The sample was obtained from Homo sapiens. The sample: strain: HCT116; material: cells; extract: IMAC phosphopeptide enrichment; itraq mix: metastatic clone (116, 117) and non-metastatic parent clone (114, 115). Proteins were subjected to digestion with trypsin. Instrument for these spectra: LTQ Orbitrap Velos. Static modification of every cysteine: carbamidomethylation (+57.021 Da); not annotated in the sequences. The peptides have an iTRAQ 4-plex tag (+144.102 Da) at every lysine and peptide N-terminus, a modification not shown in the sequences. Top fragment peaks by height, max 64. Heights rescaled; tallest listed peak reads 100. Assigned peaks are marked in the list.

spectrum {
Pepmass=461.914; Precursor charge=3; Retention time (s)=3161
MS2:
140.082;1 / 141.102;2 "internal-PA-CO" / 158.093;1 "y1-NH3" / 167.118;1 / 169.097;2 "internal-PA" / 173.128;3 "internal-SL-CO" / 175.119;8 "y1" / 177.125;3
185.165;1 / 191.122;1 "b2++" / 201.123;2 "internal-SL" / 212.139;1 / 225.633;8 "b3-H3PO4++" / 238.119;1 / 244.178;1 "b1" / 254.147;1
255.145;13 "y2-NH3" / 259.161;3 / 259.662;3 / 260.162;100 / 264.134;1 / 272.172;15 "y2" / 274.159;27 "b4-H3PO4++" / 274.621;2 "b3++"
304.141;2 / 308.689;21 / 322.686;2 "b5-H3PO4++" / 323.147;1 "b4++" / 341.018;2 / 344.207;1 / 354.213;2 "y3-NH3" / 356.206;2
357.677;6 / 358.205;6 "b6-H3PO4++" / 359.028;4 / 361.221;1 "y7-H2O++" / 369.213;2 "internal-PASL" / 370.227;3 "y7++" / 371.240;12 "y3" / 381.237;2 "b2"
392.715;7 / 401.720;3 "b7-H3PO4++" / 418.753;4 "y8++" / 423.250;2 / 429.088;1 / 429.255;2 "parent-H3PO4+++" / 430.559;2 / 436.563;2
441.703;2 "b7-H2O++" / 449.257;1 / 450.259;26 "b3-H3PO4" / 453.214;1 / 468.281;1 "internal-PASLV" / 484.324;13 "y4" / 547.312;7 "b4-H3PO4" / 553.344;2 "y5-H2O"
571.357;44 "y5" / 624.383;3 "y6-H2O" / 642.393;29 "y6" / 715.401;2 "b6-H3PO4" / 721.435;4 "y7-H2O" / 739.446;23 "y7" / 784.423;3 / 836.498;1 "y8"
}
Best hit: VHS[Phospho]PPASLVPR
P(correct): 99%
Runners-up: nothing close
PTMs: phosphorylation on S3
Chemical formula: C56[13C]3H99N17[15N]O18P
Bond coverage: 10 of 10
Protein match: Mini-chromosome maintenance complex-binding protein (MCMBP, Q9BTE3)
Species: Homo sapiens
Order not shown by the fragments: none